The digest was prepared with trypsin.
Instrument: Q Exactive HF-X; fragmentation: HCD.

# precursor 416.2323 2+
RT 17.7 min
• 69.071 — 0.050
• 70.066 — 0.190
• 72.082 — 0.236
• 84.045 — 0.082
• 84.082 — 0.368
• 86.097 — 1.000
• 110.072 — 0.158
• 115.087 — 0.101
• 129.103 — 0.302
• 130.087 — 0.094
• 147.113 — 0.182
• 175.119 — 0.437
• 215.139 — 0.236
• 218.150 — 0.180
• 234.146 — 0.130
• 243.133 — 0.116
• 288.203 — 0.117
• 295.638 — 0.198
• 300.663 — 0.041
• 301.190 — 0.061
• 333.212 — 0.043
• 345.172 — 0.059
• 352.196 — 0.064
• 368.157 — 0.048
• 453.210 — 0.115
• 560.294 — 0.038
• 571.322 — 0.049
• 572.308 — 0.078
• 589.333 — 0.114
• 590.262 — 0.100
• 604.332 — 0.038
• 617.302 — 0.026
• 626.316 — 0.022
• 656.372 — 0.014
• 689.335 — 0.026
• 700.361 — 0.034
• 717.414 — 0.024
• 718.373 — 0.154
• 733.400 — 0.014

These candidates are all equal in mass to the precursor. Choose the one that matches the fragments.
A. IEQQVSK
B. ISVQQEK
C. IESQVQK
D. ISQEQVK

IEQQVSK, candidate A. Compare the matched b and y ions: 6 for A, 2 for B, 4 for C and 2 for D.

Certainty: confident
Peak identities: L/I immonium 86.097, K-NH3 immonium 84.082, y1-H2O 129.103, V immonium 72.082, a2 215.139, y1 147.113, y6 718.373, y2 234.146, b2 243.133, y5 589.333, y1-NH3 130.087, E-H2O immonium 84.045, y5-NH3 572.308, y5-H2O 571.322, y3 333.212, y6-H2O 700.361